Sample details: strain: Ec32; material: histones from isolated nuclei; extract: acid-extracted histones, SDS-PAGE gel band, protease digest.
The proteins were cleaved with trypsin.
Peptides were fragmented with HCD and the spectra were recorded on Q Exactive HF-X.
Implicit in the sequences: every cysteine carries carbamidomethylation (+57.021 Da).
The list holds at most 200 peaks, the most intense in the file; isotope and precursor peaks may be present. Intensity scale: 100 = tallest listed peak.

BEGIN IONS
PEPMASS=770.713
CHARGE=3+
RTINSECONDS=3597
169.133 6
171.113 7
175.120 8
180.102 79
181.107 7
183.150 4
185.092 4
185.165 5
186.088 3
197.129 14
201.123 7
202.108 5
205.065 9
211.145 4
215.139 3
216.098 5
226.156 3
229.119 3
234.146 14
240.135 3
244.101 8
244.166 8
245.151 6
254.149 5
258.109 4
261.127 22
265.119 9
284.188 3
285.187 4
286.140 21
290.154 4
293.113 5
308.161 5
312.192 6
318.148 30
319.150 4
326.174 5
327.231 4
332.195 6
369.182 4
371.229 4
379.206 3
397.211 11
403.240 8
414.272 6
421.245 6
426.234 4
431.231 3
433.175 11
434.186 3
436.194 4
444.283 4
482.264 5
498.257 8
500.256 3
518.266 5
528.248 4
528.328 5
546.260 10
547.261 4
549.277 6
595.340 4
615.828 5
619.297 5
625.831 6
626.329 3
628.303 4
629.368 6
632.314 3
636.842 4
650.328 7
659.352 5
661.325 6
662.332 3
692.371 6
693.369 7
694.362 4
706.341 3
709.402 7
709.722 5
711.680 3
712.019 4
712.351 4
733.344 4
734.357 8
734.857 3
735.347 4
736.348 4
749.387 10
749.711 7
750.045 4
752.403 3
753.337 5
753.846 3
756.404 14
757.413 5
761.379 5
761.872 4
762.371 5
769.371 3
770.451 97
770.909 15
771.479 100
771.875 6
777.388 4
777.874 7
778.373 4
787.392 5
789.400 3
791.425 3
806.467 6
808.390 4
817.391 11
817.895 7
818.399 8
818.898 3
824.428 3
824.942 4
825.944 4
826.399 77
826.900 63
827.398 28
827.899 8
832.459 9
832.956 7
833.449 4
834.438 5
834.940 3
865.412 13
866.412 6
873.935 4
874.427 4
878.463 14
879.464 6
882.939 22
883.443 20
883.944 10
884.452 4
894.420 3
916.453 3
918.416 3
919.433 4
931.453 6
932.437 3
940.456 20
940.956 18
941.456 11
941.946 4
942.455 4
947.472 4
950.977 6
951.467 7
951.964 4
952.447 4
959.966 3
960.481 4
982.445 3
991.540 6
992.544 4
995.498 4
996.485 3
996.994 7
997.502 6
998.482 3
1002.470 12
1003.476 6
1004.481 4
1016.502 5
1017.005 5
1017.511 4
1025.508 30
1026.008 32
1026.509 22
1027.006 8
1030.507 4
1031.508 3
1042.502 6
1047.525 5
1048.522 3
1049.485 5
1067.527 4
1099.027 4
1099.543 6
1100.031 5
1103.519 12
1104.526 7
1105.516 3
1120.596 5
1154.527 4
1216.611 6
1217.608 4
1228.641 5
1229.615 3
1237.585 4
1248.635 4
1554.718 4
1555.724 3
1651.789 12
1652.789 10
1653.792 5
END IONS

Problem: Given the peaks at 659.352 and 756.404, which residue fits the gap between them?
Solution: The residue mass of proline (P) is 97.053, which matches the gap of 97.052.

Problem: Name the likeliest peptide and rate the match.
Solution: IM[+15.9949]GLDLPSGGHLTHGFYTYSK (0.99)

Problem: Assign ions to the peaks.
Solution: 826.399: y15++, 826.900: y15++ isotope, 1026.008: y19++ isotope, 318.148: b3, 1025.508: y19++, 827.398: y15++ 2nd isotope, 882.939: y16++, 1026.509: y19++ 2nd isotope, 261.127: b2, 286.140: internal GLD, 883.443: y16++ isotope, 940.456: y17++, 940.956: y17++ isotope, 197.129: b2-CH4SO, 756.404: b7, 234.146: y2, 865.412: y7, 1103.519: y9, 1651.789: y15, 1002.470: y8, 941.456: y17++ 2nd isotope, 433.175: internal M[+15.9949]GLD, 397.211: y3, 817.391: y15-H2O++, 883.944: y16++ 2nd isotope, 546.260: b5, 1652.789: y15 isotope, 749.387: parent-CH4SO+++, 205.065: internal M[+15.9949]G, 265.119: internal YT, 498.257: y4, 403.240: a4, 818.399: y15-H2O++ 2nd isotope, 827.899: y15++ 3rd isotope, 734.357: y13++, 1027.006: y19++ 3rd isotope, 777.874: y14++, 817.895: y15-H2O++ isotope, 171.113: internal GL, 1104.526: y9 isotope, 201.123: internal LD-CO, 996.994: y18++, 866.412: y7 isotope, 661.325: y5, 549.277: internal PSGGHL, 1216.611: y10, 997.502: y18++ isotope, 1003.476: y8 isotope, 931.453: y17-H2O++, 757.413: b7 isotope, 659.352: b6, 482.264: b5-CH4SO, 518.266: a5, 254.149: b3-CH4SO, 1016.502: y19-H2O++, 326.174: internal DLP, 1653.792: y15 2nd isotope, 1017.005: y19-H2O++ isotope, 808.390: y6, 183.150: internal LP-CO, 436.194: internal PSGGH, 1099.027: y20++, 778.373: y14++ isotope, 874.427: y16-NH3++, 1017.511: y19-H2O++ 2nd isotope, 319.150: b3 isotope, 1217.608: y10 isotope, 884.452: y16++ 3rd isotope, 547.261: b5 isotope, 873.935: y16-H2O++, 290.154: a3, 185.092: internal PS, 1004.481: y8 2nd isotope, 528.248: b5-H2O, 211.145: internal LP, 818.898: y15-H2O++ 3rd isotope, 734.857: y13++ isotope, 215.139: internal LT, 431.231: b4, 662.332: y5 isotope, 229.119: internal LD

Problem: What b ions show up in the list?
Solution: b2, b3, b4, b5, b6 and b7.

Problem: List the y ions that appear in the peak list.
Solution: y2, y3, y4, y5, y6, y7, y8, y9, y10, y13, y14, y15, y16, y17, y18, y19 and y20.

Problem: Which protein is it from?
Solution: Serine hydroxymethyltransferase (SHMT2, D8LFD6), residues 128 to 148.